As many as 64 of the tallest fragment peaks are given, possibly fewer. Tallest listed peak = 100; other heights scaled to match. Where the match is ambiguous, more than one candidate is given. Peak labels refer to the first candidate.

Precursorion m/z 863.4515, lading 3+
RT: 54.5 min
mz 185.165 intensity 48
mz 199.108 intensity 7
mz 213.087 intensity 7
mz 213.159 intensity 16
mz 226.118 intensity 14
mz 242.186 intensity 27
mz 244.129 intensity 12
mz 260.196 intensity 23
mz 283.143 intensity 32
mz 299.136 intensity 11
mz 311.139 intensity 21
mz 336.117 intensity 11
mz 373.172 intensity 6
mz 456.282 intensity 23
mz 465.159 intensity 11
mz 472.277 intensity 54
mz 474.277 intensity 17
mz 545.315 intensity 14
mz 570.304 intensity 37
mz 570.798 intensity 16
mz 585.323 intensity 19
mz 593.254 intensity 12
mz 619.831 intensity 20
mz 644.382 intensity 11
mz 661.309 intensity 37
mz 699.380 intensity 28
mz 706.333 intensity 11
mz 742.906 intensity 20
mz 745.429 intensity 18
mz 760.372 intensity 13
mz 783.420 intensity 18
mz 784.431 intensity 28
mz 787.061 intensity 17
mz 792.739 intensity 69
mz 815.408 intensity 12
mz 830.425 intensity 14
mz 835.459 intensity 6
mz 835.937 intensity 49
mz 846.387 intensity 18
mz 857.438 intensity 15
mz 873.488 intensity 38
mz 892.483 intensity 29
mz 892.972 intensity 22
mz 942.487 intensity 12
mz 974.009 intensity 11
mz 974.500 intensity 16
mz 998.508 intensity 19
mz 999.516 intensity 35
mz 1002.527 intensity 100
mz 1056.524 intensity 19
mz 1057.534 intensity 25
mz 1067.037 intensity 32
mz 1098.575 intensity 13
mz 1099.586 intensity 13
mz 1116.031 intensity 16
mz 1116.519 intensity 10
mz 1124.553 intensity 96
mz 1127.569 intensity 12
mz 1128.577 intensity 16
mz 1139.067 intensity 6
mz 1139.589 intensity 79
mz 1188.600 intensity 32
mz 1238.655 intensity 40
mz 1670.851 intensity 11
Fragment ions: {"y4": 545.315, "y5": 644.382, "y6": 745.429, "y7": 873.488, "y8": 1002.527, "y9": 1139.589, "y9^2+": 570.304, "y10": 1238.655, "y10^2+": 619.831, "y12^2+": 742.906, "y14": 1670.851, "y14^2+": 835.937, "y15^2+": 892.483, "y16^2+": 974.009, "y18^2+": 1067.037, "y19^2+": 1124.553, "y20^2+": 1188.600, "y20^3+": 792.739, "y21^3+": 830.425, "b2": 213.159, "b4": 456.282, "b5": 585.323, "y19-NH3^2+": 1116.031, "a2": 185.165, "precursor-H2O^3+": 857.438, "LK internal": 242.186, "KD internal": 244.129, "KDE internal": 373.172, "DEGY internal": 465.159}
Likeliest peptide: VLKDEGYIGEFVVHEQTVQNKR (confident, 99%)
Error: -2.6 ppm
Intensity explained: 59%
Backbone bonds with an ion: 16 of 21
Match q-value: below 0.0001
Protein match: Small ribosomal subunit protein uS8 (rpsH, Q1D761)
Taxon: Myxococcus xanthus
Neutral mass: 2587.333 Da

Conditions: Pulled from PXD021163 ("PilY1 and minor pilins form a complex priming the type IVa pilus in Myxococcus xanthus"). Organism(s): Myxococcus xanthus DK 1622. The peptides come from proteins digested with trypsin. The instrument in this experiment was Q Exactive.